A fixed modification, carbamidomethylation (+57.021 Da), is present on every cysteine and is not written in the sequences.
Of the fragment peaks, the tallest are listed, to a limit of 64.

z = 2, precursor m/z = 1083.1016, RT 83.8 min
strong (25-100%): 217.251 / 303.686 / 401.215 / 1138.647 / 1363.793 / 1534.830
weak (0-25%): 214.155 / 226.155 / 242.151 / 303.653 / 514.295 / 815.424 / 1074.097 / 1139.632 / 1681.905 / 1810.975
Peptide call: QIIEFGNPKPLLATEIPER 0.99
Mods: none | Formula: C99H161N25O29 | Monoisotopic mass: 2164.1892 Da | Precursor error: -0.3 ppm | Share of listed intensity explained: 73% | Backbone bonds with an ion: 9 of 18 | Neutral mass: 2164.189 Da | Order taken from the database: Q1-I2, G6-N7, P8-K9, P10-L12, A13-E15, P17-R19
Fragment annotation: 214.16 [a2]; 226.16 [internal PK]; 242.15 [b2]; 401.22 [y3]; 514.30 [y4]; 815.42 [y7]; 1074.10 [precursor-H2O²⁺]; 1138.65 [y10]; 1363.79 [y12]; 1534.83 [y14]; 1681.91 [y15]; 1810.98 [y16]

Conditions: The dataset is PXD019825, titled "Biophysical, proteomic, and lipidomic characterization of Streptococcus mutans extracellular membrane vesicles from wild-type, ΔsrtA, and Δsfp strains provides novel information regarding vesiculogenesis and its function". Sample source (organism): Streptococcus mutans serotype C. Experimental condition: material: cytoplasmic membrane; medium: Terleckyj defined medium; genotype: wild type. Proteins were cut into peptides with trypsin. The measurements were made on Q Exactive HF.